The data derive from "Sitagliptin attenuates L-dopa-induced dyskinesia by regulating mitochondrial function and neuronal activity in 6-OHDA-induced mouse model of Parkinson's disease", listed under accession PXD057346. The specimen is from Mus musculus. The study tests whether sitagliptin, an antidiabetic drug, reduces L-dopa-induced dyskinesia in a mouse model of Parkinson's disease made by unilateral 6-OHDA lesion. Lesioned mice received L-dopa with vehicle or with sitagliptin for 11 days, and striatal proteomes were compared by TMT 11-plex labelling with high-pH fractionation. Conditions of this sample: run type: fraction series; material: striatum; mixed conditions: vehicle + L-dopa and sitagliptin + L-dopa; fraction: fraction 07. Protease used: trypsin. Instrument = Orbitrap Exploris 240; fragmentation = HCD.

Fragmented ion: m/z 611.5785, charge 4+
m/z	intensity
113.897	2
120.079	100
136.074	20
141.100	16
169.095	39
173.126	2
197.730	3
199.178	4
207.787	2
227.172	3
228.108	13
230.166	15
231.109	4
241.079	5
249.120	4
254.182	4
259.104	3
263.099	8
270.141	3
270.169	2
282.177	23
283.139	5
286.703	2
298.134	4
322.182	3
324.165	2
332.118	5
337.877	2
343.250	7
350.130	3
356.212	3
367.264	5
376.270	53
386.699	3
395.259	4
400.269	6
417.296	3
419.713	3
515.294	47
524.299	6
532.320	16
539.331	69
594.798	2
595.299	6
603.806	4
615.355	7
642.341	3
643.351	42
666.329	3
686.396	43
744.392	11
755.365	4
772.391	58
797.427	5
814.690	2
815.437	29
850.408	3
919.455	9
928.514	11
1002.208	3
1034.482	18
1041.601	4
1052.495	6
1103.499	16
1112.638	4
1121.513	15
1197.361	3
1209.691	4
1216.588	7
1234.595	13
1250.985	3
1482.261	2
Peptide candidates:
1. [TMT6plex]-IGDQEFDSLPALLEFYK[TMT6plex], 0.99
Modifications: a TMT 6/10/11-plex tag on the N-terminus and a TMT 6/10/11-plex tag on K17 | Error: -9.8 ppm | Cleavages seen: 16 of 16 | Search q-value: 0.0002 | Source protein: Adapter molecule crk (Crk, Q64010) | Neutral mass: 2442.285 Da
Explained peaks:
120.079: imm(F)
136.074: imm(Y)
141.100: int(PA-CO)
169.095: int(PA)
199.178: int(LL-CO)
227.172: int(LL)
230.166: intact tag
263.099: int(FD)
270.169: y2++
282.177: int(LPA)
332.118: int(FDS-H2O)
343.250: b1
350.130: int(FDS)
356.212: int(LLE)
376.270: y1
395.259: int(LPAL)
400.269: b2
515.294: b3
524.299: int(PALLE)
539.331: y2
615.355: a4
643.351: b4
686.396: y3
744.392: a5
755.365: b5-NH3
772.391: b5
797.427: y4-H2O
815.437: y4
919.455: b6
928.514: y5
1034.482: b7
1041.601: y6
1103.499: b8-H2O
1112.638: y7
1121.513: b8
1209.691: y8
1216.588: b9-H2O
1234.595: b9